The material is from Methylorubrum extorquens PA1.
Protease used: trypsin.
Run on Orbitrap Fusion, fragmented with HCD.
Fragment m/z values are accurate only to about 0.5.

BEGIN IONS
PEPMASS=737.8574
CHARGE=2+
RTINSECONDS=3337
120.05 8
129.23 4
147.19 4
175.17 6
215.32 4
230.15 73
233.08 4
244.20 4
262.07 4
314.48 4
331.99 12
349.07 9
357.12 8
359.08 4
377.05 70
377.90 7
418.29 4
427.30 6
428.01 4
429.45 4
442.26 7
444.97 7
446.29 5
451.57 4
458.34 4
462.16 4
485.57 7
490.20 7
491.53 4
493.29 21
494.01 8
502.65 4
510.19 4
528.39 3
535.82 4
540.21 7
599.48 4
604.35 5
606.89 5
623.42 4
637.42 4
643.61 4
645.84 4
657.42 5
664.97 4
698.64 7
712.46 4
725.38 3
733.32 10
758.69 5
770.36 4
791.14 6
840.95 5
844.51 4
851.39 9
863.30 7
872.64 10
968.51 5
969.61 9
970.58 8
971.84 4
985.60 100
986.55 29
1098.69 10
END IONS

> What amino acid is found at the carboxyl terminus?
Arginine [R].

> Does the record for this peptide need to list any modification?
No, none to report.

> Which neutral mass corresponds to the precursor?
1473.700 Da, obtained as 2 × (m/z − 1.00728).

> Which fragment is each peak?
imm F (120.05) | y1 (175.17) | b2 (230.15) | a3 (349.07) | b3-H2O (359.08) | b3 (377.05) | b3 13C (377.90) | y3 (427.30) | a4 (462.16) | b4 (490.20) | y8++ (493.29) | y4 (540.21) | y6 (725.38) | b6-NH3 (733.32) | y8-NH3 (968.51) | y8 (985.60) | y8 13C (986.55) | y9 (1098.69)

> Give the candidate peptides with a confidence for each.
DNFIPYNALHDR
Match probability: 99%

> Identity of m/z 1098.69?
The peak at m/z 1098.69 is assigned to y9, which represents the last 9 residues (IPYNALHDR), charge 1+.

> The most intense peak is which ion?
The m/z 985.60 peak is y8, meaning the last 8 residues (PYNALHDR), charge 1+.